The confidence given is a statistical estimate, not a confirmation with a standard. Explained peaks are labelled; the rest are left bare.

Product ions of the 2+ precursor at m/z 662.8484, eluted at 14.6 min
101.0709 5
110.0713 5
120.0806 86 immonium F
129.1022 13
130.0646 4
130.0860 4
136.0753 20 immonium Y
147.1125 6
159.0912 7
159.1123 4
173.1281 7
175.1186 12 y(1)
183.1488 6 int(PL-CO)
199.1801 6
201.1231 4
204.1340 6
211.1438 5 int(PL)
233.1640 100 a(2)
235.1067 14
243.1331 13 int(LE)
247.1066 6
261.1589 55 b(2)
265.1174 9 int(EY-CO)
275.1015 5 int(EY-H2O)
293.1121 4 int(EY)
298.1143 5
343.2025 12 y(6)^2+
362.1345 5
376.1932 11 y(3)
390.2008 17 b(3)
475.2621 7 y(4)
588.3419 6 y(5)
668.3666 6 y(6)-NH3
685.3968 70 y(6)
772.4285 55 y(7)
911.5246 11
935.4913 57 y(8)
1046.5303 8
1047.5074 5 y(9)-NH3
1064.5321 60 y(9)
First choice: FLEYSPLVNSR
Match confidence: 0.99
Next best: none found
Modified residues: none
Molecular formula: C61H93N15O18
Mass error: -0.0 ppm
Share of listed intensity explained: 84%
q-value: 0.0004
Source protein: Actin-binding protein F (abpF, Q54ET6)
Position in protein: 1850-1860
Species: Dictyostelium discoideum
Precursor neutral mass: 1323.682 Da

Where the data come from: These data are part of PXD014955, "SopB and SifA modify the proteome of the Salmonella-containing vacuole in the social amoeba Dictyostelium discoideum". Species in the dataset: Dictyostelium discoideum and Salmonella enterica subsp. enterica serovar Typhimurium str. 14028S. Sample details: fraction: gel slice 3. Proteolysis: trypsin. Spectra were recorded on Q Exactive using HCD fragmentation.